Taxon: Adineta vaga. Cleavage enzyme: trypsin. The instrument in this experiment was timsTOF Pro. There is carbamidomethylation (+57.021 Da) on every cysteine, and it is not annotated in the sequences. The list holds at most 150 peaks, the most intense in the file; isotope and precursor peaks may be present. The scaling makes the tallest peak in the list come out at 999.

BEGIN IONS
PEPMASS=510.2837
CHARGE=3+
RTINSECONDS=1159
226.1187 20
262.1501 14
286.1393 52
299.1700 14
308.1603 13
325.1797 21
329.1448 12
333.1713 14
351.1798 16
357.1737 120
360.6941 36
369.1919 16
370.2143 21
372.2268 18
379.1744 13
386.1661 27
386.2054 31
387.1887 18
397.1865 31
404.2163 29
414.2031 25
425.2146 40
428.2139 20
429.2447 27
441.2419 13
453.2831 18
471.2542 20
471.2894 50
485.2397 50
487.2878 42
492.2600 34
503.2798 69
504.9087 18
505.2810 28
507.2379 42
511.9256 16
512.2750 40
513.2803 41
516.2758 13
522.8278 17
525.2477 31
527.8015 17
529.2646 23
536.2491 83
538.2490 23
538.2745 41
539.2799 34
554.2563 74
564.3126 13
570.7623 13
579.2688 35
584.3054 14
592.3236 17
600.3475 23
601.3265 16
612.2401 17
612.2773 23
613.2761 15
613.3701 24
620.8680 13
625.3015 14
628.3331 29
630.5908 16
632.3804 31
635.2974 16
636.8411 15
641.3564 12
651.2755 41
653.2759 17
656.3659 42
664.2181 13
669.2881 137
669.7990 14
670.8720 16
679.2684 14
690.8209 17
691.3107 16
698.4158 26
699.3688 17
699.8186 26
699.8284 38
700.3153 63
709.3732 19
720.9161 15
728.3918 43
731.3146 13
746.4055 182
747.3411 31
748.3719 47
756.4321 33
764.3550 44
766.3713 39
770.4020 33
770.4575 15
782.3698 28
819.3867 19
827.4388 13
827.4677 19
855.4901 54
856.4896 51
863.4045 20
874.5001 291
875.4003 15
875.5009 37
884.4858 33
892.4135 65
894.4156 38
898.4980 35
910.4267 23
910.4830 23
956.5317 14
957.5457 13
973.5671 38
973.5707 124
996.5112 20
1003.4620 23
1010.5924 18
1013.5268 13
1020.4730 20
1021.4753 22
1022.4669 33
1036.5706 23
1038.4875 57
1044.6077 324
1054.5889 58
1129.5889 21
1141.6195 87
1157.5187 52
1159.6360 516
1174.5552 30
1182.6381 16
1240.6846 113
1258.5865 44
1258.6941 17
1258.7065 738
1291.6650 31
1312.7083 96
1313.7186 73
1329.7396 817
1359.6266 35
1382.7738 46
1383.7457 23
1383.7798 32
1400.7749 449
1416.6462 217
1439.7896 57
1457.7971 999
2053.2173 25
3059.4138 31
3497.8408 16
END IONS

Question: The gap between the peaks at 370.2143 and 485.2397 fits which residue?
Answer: The difference is 115.0254, which corresponds to aspartate (D), residue mass 115.0269.

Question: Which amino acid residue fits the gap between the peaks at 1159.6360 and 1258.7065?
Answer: A difference of 99.0705 is observed; it matches valine (V), residue mass 99.0684.

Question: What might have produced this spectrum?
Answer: AGAAVDAVKDKVQEK, near certain

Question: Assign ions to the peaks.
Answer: 1457.7971 -> y14 | 1329.7396 -> y12 | 1258.7065 -> y11 | 1159.6360 -> y10 | 1400.7749 -> y13 | 1044.6077 -> y9 | 874.5001 -> y7 | 746.4055 -> y6 | 1240.6846 -> y11-H2O | 1312.7083 -> y12-NH3 | 1141.6195 -> y10-H2O | 1313.7186 -> y12-NH3 13C | 503.2798 -> y4 | 1439.7896 -> y14-H2O | 286.1393 -> internal AVD | 485.2397 -> b6 | 1382.7738 -> y13-H2O | 728.3918 -> y6-H2O | 487.2878 -> y8 2+ | 656.3659 -> y12-H2O 2+ | 973.5671 -> y8 | 875.5009 -> y7 13C | 1383.7798 -> y13-H2O 13C | 386.2054 -> y3-H2O | 404.2163 -> y3 | 429.2447 -> y7-NH3 2+ | 613.3701 -> y5-H2O | 1383.7457 -> y13-NH3 | 370.2143 -> b5 | 471.2542 -> internal DKVQ | 372.2268 -> internal KDK | 387.1887 -> y3-NH3 | 299.1700 -> internal GAAV

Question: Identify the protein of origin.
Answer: Uncharacterized protein (EDS130_LOCUS26279, A0A814XMJ7, Adineta ricciae), residues 147 to 161; it is shared, with other genes numbering 4.

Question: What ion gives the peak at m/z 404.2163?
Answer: Identity of m/z 404.2163: y3 - the last 3 residues (QEK), charge 1+.

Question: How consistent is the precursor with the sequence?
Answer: Calculation gives m/z 510.2825, hence an error of +2.4 ppm.

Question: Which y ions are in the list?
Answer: y3, y4, y6, y7, y8, y9, y10, y11, y12, y13 and y14.